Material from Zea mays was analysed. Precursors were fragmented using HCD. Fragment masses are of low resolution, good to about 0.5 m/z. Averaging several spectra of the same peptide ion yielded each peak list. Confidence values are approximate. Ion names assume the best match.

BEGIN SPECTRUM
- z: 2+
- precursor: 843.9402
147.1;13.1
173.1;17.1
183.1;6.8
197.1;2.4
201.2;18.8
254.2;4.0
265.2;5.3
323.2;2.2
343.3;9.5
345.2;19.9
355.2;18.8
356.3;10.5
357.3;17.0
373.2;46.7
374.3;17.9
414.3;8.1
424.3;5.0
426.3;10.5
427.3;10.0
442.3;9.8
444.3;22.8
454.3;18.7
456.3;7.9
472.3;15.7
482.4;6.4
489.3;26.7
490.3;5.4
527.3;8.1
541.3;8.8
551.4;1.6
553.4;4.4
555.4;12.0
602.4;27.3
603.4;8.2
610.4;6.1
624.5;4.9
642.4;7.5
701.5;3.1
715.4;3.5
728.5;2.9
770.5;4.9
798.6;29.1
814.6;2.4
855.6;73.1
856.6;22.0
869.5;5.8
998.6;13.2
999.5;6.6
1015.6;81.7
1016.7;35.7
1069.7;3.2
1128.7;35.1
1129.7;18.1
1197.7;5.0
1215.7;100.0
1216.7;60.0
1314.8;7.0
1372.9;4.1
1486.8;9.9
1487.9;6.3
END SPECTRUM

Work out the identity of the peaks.
  147.1 y1
  173.1 a2
  183.1 b2-H2O
  201.2 b2
  345.2 a4
  355.2 b4-H2O
  357.3 y3-NH3
  373.2 b4
  374.3 y3
  444.3 a5
  454.3 b5-H2O
  472.3 b5
  489.3 y4
  490.3 y4 M+1
  541.3 b6-H2O
  602.4 y5
  603.4 y5 M+1
  701.5 y6
  798.6 y7
  814.6 b8-H2O
  855.6 y8
  856.6 y8 M+1
  998.6 y9-NH3
  999.5 y9-NH3 M+1
  1015.6 y9
  1016.7 y9 M+1
  1128.7 y10
  1129.7 y10 M+1
  1197.7 y11-H2O
  1215.7 y11
  1216.7 y11 M+1
  1314.8 y12
  1486.8 y14
  1487.9 y14 M+1

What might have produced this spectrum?
VTDGVSLC[Carbamidomethyl]GPVLDQVK
Chance of being right: 0.99
Runners-up: none in contention

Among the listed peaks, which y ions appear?
y1, y3, y4, y5, y6, y7, y8, y9, y10, y11, y12 and y14.